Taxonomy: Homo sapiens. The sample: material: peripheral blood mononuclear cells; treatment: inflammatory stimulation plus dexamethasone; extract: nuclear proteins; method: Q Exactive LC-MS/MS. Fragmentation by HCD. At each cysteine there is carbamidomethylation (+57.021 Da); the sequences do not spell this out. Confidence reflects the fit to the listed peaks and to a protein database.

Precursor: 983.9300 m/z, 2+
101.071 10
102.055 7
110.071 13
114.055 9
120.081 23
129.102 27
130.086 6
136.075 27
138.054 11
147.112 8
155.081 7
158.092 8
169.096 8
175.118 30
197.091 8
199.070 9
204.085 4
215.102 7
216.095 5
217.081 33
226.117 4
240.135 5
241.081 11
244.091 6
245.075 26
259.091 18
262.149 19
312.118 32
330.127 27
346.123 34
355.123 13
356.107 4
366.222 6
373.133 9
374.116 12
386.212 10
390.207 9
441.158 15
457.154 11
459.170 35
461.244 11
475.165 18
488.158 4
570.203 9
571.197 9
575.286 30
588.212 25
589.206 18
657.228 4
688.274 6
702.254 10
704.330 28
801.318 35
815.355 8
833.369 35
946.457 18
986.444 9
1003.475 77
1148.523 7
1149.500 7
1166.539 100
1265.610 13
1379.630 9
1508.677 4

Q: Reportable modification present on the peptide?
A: Yes. To report: acetylation on the N-terminus.

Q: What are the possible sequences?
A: [+42.0106]-ATDEENVYGLEENAQSR 90%

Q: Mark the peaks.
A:
175.12	y1
262.15	y2
390.21	y3
461.24	y4
575.29	y5
704.33	y6
833.37	y7
946.46	y8
1003.48	y9
1166.54	y10
1265.61	y11
1508.68	y13
114.06	b1
215.10	b2
330.13	b3
459.17	b4
588.21	b5
702.25	b6
801.32	b7
158.09	y1-NH3
815.36	y7-H2O
986.44	y9-NH3
1148.52	y10-H2O
1149.50	y10-NH3
197.09	b2-H2O
312.12	b3-H2O
441.16	b4-H2O
570.20	b5-H2O
199.07	int. TD-H2O
216.10	int. QS
217.08	int. TD
241.08	int. EE-H2O
244.09	int. EN
245.08	int. DE
259.09	int. EE
346.12	int. TDE
355.12	int. EEN-H2O
356.11	int. DEE-H2O
373.13	int. EEN
374.12	int. DEE
475.17	int. TDEE
488.16	int. DEEN
101.07	Imm-Q
102.06	Imm-E
136.08	Imm-Y